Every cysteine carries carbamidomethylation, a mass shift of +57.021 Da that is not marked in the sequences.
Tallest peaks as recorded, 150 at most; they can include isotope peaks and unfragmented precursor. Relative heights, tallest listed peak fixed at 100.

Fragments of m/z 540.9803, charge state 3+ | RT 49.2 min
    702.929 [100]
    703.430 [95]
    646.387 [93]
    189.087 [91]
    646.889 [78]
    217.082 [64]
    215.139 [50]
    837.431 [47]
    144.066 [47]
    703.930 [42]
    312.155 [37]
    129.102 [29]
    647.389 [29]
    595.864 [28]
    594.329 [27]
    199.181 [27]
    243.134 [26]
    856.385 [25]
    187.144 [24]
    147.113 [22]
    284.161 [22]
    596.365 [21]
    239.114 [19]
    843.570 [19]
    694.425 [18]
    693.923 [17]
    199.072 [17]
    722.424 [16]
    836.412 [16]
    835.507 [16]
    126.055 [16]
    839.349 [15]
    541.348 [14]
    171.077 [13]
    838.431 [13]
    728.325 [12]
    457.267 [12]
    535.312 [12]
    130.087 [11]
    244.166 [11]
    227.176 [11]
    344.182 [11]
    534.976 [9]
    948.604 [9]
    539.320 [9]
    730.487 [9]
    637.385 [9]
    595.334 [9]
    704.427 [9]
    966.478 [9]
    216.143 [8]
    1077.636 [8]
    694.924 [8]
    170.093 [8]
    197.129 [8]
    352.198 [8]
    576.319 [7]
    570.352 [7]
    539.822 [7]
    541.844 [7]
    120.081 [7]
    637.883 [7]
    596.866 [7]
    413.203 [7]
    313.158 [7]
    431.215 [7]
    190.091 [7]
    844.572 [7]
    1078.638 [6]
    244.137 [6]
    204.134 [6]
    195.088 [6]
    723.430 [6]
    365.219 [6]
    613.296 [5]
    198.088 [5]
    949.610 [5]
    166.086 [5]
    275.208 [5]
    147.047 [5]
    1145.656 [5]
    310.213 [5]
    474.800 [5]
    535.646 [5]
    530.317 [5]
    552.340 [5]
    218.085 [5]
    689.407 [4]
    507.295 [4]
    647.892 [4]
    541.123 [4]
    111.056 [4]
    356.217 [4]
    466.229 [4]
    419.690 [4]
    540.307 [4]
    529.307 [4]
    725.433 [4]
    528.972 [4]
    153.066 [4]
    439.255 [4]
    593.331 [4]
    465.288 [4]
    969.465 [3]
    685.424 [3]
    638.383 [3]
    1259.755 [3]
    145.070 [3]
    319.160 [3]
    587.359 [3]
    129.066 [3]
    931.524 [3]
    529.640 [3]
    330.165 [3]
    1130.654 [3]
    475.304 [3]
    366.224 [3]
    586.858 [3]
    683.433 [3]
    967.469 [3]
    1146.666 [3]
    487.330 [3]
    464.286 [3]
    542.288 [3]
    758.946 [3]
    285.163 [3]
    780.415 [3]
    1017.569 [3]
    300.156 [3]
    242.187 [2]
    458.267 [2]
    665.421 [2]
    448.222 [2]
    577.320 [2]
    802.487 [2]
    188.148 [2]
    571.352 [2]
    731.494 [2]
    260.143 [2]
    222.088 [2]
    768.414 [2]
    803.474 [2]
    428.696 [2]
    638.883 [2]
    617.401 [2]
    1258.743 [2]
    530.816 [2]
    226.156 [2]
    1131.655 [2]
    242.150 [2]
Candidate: DTLTLEILKSTMKK (prob. 0.99)
Mods: none; Calculated mass: 1619.9168 Da; Organism: Homo sapiens; Neutral mass: 1619.919 Da; Residues the ladder does not order: D1-T2, T11-M12
Assignments:
* 702.929 = y12^2
* 703.430 = y12^2 iso1
* 646.387 = y11^2
* 189.087 = a2
* 646.889 = y11^2 iso1
* 217.082 = b2
* 215.139 = internal-TL
* 703.930 = y12^2 iso2
* 312.155 = b3-H2O
* 129.102 = y1-H2O
* 647.389 = y11^2 iso2
* 595.864 = y10^2
* 594.329 = y5
* 199.181 = internal-IL-CO
* 243.134 = internal-LE
* 187.144 = internal-TL-CO
* 147.113 = y1
* 596.365 = y10^2 iso1
* 694.425 = y12-H2O^2 iso1
* 693.923 = y12-H2O^2
* 199.072 = b2-H2O
* 722.424 = y6
* 835.507 = y7
* 457.267 = internal-LTLE
* 535.312 = p-H2O^3 iso1
* 130.087 = y1-NH3
* 227.176 = internal-IL
* 344.182 = internal-TLE
* 534.976 = p-H2O^3
* 539.320 = y9^2
* 637.385 = y11-H2O^2
* 595.334 = y5 iso1
* 704.427 = y12^2 iso3
* 216.143 = internal-TL iso1
* 1077.636 = y9
* 694.924 = y12-H2O^2 iso2
* 197.129 = internal-TL-H2O
* 576.319 = y5-H2O
* 539.822 = y9^2 iso1
* 637.883 = y11-H2O^2 iso1
* 596.866 = y10^2 iso2
* 413.203 = b4-H2O
* 313.158 = b3-H2O iso1
* 431.215 = b4
* 190.091 = a2 iso1
* 1078.638 = y9 iso1
* 244.137 = internal-LE iso1
* 723.430 = y6 iso1
* 275.208 = y2
* 474.800 = y8^2
* 535.646 = p-H2O^3 iso2
* 530.317 = y9-H2O^2
* 218.085 = b2 iso1
* 507.295 = y4
* 647.892 = y11^2 iso3
* 356.217 = internal-LEI
* 638.383 = y11-H2O^2 iso2
* 587.359 = y10-H2O^2 iso1
* 330.165 = b3
* 475.304 = y8^2 iso1
* 586.858 = y10-H2O^2
* 242.187 = internal-LK
* 458.267 = internal-LTLE iso1
* 448.222 = internal-KSTM
* 577.320 = y5-H2O iso1
* 188.148 = internal-TL-CO iso1
* 260.143 = internal-MK
* 768.414 = b7-H2O
* 638.883 = y11-H2O^2 iso3
* 530.816 = y9-H2O^2 iso1

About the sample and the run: This one is from Homo sapiens. The protein sample was treated with trypsin for digestion. Spectra were acquired by HCD fragmentation.